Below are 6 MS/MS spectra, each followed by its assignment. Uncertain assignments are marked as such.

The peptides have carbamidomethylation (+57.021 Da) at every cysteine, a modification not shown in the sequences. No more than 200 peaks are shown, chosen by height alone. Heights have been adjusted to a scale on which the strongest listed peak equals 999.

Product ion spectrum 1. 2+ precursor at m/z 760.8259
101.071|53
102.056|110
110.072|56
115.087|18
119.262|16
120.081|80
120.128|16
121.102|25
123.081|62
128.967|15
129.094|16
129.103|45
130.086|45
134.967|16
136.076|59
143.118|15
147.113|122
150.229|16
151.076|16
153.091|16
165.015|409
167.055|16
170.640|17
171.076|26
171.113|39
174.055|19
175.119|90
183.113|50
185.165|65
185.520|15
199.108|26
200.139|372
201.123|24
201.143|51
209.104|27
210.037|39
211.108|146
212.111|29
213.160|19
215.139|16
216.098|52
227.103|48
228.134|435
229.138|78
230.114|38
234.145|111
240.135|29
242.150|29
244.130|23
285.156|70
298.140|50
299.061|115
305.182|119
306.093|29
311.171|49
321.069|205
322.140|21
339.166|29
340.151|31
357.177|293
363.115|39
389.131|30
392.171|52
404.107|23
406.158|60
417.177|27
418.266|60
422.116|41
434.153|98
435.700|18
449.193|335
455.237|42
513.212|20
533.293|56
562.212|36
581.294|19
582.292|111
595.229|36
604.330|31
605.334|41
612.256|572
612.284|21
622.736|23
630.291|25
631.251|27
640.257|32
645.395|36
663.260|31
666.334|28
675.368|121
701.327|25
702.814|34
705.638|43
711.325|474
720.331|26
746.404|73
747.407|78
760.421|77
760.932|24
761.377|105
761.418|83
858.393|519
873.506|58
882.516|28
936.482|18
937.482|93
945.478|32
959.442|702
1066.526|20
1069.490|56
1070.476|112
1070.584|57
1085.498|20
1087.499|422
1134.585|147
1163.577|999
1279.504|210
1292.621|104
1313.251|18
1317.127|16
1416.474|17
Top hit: no reliable match
Neutral mass: 1519.637 Da

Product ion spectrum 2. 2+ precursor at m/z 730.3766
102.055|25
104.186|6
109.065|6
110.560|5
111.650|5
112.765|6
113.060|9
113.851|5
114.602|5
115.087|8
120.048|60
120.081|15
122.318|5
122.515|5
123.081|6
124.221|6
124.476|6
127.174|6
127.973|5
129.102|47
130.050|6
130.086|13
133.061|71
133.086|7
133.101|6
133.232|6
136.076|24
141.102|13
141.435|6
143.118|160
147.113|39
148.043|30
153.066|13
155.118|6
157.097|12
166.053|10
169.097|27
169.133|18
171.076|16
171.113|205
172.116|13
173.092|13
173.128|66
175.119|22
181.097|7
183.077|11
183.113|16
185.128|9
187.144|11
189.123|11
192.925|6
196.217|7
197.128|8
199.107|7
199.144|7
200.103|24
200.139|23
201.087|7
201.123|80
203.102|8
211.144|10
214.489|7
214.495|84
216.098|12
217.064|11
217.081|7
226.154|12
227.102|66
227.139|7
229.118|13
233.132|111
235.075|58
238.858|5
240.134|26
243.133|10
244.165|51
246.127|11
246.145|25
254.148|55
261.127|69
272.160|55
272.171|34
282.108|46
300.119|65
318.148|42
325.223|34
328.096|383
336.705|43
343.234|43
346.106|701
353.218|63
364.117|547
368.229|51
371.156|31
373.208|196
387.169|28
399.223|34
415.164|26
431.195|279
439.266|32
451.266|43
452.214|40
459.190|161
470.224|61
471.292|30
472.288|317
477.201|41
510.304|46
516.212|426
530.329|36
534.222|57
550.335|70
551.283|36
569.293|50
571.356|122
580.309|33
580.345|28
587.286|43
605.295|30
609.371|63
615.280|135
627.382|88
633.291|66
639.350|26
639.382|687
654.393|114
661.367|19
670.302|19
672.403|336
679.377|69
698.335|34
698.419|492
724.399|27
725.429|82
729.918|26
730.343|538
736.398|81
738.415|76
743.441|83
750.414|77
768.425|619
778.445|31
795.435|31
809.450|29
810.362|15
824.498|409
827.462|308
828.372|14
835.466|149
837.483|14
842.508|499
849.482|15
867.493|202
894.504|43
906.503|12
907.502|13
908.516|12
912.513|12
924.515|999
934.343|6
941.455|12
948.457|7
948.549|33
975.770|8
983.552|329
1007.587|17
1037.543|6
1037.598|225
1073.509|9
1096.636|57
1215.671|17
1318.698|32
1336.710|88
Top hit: none found
Neutral mass: 1458.739 Da

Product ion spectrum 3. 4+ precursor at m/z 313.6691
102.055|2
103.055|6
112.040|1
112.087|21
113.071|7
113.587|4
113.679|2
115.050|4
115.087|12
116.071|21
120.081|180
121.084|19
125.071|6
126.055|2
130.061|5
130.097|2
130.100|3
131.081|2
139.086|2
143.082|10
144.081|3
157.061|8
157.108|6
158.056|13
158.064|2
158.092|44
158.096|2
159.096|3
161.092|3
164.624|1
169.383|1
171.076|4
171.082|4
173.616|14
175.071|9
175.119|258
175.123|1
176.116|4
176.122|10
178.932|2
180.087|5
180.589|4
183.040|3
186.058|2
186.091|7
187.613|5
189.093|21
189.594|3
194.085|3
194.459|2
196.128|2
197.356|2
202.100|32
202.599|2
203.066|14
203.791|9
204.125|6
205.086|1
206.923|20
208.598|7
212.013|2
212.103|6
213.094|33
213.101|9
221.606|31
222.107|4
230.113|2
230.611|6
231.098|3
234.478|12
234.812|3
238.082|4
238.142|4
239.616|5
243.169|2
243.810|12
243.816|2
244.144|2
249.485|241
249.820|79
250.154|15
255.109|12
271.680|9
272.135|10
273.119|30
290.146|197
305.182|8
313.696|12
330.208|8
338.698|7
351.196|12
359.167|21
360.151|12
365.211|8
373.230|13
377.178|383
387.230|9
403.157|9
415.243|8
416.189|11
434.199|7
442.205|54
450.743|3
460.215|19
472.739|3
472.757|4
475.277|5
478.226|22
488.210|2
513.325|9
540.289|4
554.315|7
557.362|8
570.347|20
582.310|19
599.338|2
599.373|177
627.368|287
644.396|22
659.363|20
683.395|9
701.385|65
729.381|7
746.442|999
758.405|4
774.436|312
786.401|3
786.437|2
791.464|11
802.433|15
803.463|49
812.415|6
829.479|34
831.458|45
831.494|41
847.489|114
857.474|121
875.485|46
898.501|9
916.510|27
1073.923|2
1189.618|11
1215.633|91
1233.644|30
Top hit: no reliable match
Neutral mass: 1250.647 Da

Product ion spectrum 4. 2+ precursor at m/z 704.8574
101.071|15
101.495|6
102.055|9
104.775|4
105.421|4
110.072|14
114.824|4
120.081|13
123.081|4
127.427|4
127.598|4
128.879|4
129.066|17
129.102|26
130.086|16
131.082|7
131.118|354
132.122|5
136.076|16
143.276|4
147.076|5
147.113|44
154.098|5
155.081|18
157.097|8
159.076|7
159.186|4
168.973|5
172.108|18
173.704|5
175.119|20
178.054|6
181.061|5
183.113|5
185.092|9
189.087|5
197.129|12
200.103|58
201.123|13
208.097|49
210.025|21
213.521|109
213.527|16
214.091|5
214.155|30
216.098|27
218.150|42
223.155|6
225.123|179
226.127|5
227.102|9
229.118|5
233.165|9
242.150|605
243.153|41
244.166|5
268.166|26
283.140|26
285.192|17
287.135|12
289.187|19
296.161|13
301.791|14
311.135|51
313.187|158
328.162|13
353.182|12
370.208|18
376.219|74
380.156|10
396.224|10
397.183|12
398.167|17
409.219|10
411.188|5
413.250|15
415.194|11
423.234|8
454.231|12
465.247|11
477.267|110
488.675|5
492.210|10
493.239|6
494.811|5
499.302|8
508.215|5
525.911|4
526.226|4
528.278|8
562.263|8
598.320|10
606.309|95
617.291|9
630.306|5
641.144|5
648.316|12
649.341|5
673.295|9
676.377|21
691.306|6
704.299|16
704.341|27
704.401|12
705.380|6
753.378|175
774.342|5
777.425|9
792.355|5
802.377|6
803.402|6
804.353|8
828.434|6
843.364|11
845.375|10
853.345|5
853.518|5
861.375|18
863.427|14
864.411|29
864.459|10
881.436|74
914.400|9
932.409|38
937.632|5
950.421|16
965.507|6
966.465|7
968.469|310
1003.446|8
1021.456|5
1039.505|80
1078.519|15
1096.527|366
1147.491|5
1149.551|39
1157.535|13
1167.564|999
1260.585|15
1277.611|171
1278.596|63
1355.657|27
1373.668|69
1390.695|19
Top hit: no reliable match
Neutral mass: 1407.700 Da

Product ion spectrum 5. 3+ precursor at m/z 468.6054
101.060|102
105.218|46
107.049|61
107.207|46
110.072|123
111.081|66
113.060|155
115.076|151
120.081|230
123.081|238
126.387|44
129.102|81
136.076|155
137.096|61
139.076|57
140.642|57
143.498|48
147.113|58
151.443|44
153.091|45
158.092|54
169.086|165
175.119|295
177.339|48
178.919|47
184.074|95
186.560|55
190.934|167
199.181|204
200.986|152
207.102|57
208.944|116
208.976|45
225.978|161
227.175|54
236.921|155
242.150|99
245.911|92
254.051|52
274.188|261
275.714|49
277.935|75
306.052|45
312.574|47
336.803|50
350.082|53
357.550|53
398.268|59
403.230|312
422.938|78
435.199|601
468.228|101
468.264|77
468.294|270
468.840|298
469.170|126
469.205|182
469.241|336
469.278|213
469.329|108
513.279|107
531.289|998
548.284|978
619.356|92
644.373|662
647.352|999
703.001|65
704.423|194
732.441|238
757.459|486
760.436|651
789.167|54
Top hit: none found
Neutral mass: 1402.794 Da

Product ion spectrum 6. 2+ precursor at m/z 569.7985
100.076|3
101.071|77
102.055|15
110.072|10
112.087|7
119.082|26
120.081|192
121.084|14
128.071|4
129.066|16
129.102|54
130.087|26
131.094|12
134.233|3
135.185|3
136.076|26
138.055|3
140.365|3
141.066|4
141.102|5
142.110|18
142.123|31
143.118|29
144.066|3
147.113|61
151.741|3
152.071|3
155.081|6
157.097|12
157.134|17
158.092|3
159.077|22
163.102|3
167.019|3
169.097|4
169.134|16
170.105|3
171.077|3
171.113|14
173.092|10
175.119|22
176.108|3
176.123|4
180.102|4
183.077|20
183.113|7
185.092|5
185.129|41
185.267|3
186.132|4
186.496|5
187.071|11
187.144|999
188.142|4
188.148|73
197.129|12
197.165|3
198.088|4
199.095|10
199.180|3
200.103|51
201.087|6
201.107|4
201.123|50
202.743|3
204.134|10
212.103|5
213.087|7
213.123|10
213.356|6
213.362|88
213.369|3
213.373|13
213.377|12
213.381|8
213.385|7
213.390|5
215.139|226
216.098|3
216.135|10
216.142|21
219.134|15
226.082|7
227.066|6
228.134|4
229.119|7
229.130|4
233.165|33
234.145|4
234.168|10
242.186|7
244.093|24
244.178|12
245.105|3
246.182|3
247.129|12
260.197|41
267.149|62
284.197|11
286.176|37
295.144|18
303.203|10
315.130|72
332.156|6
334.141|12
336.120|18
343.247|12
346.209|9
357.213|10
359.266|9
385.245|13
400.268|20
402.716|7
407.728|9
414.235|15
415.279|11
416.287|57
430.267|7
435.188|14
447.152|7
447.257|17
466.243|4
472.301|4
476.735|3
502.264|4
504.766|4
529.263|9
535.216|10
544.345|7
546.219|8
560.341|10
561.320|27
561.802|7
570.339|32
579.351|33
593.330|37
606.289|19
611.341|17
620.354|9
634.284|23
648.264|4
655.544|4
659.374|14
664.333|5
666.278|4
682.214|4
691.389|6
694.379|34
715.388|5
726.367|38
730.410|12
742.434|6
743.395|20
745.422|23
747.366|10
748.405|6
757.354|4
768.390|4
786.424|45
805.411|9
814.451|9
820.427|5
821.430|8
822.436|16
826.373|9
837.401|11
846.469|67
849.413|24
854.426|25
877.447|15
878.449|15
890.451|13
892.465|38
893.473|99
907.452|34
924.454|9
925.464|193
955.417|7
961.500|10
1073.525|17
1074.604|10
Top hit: unknown
Neutral mass: 1137.582 Da

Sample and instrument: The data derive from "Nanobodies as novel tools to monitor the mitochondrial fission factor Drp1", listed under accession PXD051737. Species: Homo sapiens. enzyme=trypsin. Note that the instrument was Q Exactive HF. Fragment peaks have been charge-reduced to 1+ wherever their charge could be determined.